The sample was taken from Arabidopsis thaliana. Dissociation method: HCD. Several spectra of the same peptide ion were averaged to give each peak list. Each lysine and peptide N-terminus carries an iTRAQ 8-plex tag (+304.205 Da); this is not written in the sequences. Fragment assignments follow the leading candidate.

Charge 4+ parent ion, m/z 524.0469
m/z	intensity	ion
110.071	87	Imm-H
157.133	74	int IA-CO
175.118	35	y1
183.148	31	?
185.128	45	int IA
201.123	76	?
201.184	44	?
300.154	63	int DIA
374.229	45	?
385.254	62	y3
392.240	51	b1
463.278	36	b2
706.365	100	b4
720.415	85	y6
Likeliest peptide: SAQDIALADLAPTHPIR (confidence 90%)
Calculated mass: 2092.1584 Da | Matched intensity: 76% | Backbone bonds with an ion: 6 of 16 | Residues whose order the peaks leave open: Q3-D4, I5-A11, P12-H14, P15-I16